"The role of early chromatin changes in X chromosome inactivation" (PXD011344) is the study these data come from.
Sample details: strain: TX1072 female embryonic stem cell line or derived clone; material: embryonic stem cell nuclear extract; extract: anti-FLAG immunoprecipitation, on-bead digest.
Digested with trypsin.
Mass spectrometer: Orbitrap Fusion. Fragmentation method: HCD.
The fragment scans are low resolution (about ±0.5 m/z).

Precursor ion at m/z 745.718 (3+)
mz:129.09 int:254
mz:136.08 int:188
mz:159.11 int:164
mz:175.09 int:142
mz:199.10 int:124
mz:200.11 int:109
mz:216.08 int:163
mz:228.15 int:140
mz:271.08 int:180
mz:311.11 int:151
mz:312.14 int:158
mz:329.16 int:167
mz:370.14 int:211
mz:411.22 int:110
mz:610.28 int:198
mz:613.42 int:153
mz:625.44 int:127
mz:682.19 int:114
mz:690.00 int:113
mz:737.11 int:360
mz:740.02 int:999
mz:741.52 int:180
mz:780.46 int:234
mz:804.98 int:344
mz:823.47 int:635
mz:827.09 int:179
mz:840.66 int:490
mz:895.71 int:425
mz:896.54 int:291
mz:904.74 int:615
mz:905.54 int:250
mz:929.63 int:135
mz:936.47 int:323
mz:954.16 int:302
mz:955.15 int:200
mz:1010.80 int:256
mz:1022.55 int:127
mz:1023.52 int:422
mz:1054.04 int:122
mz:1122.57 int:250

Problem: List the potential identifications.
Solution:
1. QSLVQATEENLNKAVNYASR (very high)

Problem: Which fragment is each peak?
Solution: [(175.09, "y(1)"), (610.28, "y(5)"), (780.46, "y(7)"), (1022.55, "y(9)"), (625.44, "y(11)(2+)"), (690.00, "y(12)(2+)"), (804.98, "y(14)(2+)"), (840.66, "y(15)(2+)"), (904.74, "y(16)(2+)"), (954.16, "y(17)(2+)"), (1010.80, "y(18)(2+)"), (1054.04, "y(19)(2+)"), (216.08, "b(2)"), (329.16, "b(3)"), (199.10, "b(2)-17"), (311.11, "b(3)-18"), (312.14, "b(3)-17"), (411.22, "b(4)-17"), (740.02, "precursor-18(3+)"), (136.08, "immonium Y")]

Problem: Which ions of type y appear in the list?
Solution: y1, y5, y7, y9, y11, y12, y14, y15, y16, y17, y18 and y19.